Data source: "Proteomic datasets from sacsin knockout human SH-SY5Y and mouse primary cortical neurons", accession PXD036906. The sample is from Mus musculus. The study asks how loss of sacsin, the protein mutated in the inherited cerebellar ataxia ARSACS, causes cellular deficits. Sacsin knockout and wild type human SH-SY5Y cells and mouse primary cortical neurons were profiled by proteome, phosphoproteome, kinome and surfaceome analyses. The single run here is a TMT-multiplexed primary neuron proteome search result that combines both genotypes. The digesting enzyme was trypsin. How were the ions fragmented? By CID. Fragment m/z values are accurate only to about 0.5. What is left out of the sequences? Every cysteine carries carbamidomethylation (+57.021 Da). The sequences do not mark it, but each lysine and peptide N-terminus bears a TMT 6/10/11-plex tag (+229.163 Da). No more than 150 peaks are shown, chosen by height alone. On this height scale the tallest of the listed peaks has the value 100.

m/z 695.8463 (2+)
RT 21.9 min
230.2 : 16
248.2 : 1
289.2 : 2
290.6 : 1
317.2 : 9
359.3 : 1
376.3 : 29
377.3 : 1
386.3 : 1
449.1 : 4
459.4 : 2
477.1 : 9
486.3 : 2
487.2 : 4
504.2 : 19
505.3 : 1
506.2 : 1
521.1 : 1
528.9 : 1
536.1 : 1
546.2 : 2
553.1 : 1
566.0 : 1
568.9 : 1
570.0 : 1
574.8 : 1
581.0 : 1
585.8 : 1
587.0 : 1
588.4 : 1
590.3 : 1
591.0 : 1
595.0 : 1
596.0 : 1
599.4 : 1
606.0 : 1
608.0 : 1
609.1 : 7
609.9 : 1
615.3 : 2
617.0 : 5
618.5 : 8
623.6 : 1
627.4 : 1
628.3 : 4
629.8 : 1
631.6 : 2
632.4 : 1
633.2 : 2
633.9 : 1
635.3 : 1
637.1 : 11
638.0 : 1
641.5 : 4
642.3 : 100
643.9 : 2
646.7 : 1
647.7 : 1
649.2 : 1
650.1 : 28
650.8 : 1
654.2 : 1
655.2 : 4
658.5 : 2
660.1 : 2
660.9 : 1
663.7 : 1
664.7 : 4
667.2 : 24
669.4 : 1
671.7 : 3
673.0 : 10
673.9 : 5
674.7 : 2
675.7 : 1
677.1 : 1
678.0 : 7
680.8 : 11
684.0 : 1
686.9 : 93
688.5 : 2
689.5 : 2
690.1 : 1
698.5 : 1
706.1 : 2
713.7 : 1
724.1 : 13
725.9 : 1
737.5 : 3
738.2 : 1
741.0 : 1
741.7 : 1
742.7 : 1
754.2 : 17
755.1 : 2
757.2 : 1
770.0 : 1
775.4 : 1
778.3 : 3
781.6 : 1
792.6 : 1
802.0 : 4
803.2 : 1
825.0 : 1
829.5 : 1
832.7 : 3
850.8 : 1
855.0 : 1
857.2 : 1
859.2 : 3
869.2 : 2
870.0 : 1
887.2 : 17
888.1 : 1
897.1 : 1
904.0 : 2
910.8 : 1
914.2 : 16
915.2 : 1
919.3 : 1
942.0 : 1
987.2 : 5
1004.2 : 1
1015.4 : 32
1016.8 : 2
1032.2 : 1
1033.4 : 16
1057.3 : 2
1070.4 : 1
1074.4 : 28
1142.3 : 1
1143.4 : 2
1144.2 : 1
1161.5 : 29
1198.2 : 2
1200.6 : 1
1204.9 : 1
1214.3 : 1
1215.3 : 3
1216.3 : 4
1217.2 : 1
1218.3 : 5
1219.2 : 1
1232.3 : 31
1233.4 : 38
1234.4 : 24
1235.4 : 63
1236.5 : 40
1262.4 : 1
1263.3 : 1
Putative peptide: SCCSYQK
Conf.: secure
Modifications: only the fixed ones
Molecular formula: C52[13C]8H97N13[15N]2O18S2
Monoisotopic mass: 1389.6787 Da
Precursor mass error: -0.4 ppm
Backbone bonds with an ion: 6 of 6
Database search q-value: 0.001
Measured neutral mass: 1389.678 Da
Stretches of unproven order: none
Fragment annotation:
  376.3 y(1)
  504.2 y(2)
  667.2 y(3)
  754.2 y(4)
  914.2 y(5)
  1074.4 y(6)
  317.2 b(1)
  477.1 b(2)
  637.1 b(3)
  724.1 b(4)
  887.2 b(5)
  1015.4 b(6)
  486.3 y(2)-H2O
  487.2 y(2)-NH3
  650.1 y(3)-NH3
  289.2 a(1)
  449.1 a(2)
  609.1 a(3)
  859.2 a(5)
  987.2 a(6)
  686.9 prec-H2O++
  377.3 y(1) isotope
  505.3 y(2) isotope
  638.0 b(3) isotope
  755.1 y(4) isotope
  888.1 b(5) isotope
  915.2 y(5) isotope